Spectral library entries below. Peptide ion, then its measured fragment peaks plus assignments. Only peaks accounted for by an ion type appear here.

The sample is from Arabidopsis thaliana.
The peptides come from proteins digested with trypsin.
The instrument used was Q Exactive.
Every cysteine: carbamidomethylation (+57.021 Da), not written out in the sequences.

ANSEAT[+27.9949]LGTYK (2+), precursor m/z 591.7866
129.103 509 y1-H2O
130.087 158 y1-NH3
136.076 588 Y immonium
147.114 413 y1
158.093 136 a2
169.062 486 b2-NH3
186.089 533 b2
255.109 98 b3-H2O
256.093 94 b3-NH3
310.178 270 y2
411.228 97 y3
468.247 379 y4
473.207 84 b5
581.332 136 y5
692.361 326 y6-H2O
781.413 999 y7
910.453 330 y8
997.494 478 y9
Est. probability: 0.85

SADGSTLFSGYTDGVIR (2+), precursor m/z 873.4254
120.082 75 F immonium
131.082 81 a2
136.076 48 Y immonium
159.078 114 b2
175.120 140 y1
187.145 40 TL-CO internal
197.130 22 TL-H2O internal
215.140 43 TL internal
242.078 19 DGS-H2O internal
244.094 22 ADG internal
260.088 19 DGS internal
271.179 21 y2-NH3
274.105 61 b3
284.162 43 STL-H2O internal
288.203 44 y2
302.174 19 STL internal
313.117 66 b4-H2O
331.127 71 b4
400.148 50 b5-H2O
444.295 445 y4
501.198 67 b6-H2O
559.319 43 y5
614.283 73 b7-H2O
660.371 127 y6
823.433 81 y7
880.457 373 y8
967.490 778 y9
1096.547 55 y10-H2O
1114.559 999 y10
1227.642 299 y11
1328.689 207 y12
1472.743 46 y14
1587.762 20 y15
Est. probability: 0.99